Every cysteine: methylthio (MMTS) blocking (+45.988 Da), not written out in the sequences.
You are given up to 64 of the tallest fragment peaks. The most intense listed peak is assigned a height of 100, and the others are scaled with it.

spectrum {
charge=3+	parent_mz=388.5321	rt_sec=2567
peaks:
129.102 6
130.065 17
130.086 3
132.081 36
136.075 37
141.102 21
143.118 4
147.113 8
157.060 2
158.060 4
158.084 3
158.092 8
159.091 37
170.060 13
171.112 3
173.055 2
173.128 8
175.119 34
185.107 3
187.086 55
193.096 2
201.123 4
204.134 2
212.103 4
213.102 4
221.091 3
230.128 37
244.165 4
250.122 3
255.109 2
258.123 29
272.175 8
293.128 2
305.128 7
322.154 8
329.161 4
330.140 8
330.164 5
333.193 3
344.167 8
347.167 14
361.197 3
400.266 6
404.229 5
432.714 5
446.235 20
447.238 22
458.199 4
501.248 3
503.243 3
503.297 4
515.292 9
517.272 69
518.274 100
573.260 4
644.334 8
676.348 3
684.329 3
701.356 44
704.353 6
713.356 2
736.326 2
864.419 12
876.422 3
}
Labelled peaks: y1 = 147.113, y2 = 244.165, y3 = 400.266, y4 = 515.292, y5 = 644.334, y6 = 701.356, y7 = 864.419, y7++ = 432.714, y1-H2O = 129.102, y1-NH3 = 130.086, y6-NH3 = 684.329, a2 = 272.175, int(GEDR) = 458.199, imm. Y = 136.075, imm. W = 159.091
Suggested sequence: IWYGEDRPK [very strong, 98%]
Modified residues: none; Molecular formula: C54H78N14O15; Monoisotopic mass: 1162.5771 Da; Precursor mass error: -2.3 ppm; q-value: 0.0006; Neutral mass: 1162.574 Da; Cleavage: one end was not made by the enzyme; Order not shown by the fragments: I1-W2

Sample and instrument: Sample organism: Marchantia polymorpha. Digestion protease: trypsin. The spectra come from Orbitrap Exploris 480, and fragmentation was by HCD.